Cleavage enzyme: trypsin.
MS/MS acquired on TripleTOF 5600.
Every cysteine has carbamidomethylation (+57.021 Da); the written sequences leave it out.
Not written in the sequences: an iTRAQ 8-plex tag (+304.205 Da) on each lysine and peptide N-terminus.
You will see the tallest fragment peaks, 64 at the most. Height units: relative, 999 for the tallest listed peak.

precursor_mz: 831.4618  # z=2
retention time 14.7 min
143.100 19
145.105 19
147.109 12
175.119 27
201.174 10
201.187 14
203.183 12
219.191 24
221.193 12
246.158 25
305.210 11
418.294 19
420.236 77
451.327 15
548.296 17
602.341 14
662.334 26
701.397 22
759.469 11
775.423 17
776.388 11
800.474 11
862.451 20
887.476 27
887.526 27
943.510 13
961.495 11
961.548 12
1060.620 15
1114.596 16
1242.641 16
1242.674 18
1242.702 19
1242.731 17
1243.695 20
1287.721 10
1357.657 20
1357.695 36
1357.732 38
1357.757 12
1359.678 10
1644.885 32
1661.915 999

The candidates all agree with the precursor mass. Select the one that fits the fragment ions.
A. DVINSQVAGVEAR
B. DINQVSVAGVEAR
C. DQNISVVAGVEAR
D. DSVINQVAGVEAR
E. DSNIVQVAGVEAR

Selected: C, DQNISVVAGVEAR.

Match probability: 99%
Peak labels: 175.119 y_1 +R, 246.158 y_2 +A, 701.397 y_7, 800.474 y_8 +V, 1242.674 y_12, 420.236 b_1 +D, 548.296 b_2 +Q, 662.334 b_3 +N, 775.423 b_4 +I, 862.451 b_5 +S, 1287.721 b_10, 943.510 b_6-H2O, 1114.596 b_8-NH3, 1661.915 parent, 305.210 cleaved tag